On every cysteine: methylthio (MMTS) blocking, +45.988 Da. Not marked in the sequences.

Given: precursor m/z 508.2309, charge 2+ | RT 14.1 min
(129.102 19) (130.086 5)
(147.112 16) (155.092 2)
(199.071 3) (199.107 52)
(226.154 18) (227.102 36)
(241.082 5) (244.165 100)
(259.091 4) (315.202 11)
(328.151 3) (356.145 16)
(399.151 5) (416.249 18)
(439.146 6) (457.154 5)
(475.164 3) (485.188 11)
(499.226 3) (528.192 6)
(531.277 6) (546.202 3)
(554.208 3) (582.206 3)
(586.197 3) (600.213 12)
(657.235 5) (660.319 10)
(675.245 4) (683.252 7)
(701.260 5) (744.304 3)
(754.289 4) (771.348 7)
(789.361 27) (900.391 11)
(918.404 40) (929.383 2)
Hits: {"PEEEDTAPK": "99%"}
Mods: none | Matched intensity: 90% | Backbone bonds with an ion: 8 of 8 | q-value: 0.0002 | Source protein: Putative rRNA methyltransferase (AXG93_1774s1070, A0A176W1Q6) | Position in protein: 363-371 | Measured neutral mass: 1014.447 Da | Residues the ladder does not order: none
Ion assignments:
m/z 129.102: y1-H2O
m/z 130.086: y1-NH3
m/z 147.112: y1
m/z 199.107: a2
m/z 226.154: y2-H2O
m/z 227.102: b2
m/z 241.082: internal EE-H2O
m/z 244.165: y2
m/z 259.091: internal EE
m/z 315.202: y3
m/z 328.151: a3
m/z 356.145: b3
m/z 416.249: y4
m/z 475.164: internal EEDT
m/z 485.188: b4
m/z 499.226: precursor-H2O++
m/z 531.277: y5
m/z 582.206: b5-H2O
m/z 600.213: b5
m/z 660.319: y6
m/z 683.252: b6-H2O
m/z 701.260: b6
m/z 754.289: b7-H2O
m/z 771.348: y7-H2O
m/z 789.361: y7
m/z 900.391: y8-H2O
m/z 918.404: y8

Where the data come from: organism=Marchantia polymorpha. Proteins were digested with trypsin. How were the spectra acquired? On Orbitrap Exploris 480, using HCD.